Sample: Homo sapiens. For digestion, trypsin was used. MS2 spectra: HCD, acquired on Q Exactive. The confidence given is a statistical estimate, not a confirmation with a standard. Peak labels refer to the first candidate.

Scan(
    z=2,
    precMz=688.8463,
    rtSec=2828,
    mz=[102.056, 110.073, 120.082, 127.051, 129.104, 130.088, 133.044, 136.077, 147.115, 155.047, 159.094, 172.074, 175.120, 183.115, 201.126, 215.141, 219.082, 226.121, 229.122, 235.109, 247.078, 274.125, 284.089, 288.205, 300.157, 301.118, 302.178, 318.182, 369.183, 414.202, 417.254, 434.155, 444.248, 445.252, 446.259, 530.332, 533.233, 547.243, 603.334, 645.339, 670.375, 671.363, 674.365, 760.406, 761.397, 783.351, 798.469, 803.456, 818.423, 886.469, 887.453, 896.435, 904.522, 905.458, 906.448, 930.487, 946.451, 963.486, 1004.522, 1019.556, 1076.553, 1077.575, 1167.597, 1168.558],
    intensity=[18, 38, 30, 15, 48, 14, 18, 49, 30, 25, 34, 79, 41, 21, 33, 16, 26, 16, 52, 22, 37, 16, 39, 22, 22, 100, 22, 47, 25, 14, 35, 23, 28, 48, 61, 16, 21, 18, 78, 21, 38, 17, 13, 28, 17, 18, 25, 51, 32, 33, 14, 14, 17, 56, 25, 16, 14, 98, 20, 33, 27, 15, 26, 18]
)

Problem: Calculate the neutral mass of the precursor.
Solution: Result 1375.678 Da; calc: (m/z − 1.00728) × 2.

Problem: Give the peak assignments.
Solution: 102.056 is imm. E, 129.104 is y1-H2O+, 130.088 is y1-NH3+, 133.044 is imm. C(cam), 147.115 is y1+, 155.047 is b2-NH3+, 172.074 is b2+, 284.089 is b3-NH3+, 301.118 is b3+, 318.182 is y3+, 414.202 is b4+, 417.254 is y4+, 434.155 is int C[Carbamidomethyl]LC[Carbamidomethyl], 530.332 is y5+, 547.243 is int IC[Carbamidomethyl]LC[Carbamidomethyl], 803.456 is y7+, 963.486 is y8+

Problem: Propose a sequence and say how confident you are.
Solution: {"GNEIC[Carbamidomethyl]LC[Carbamidomethyl]IVGNK": 0.99}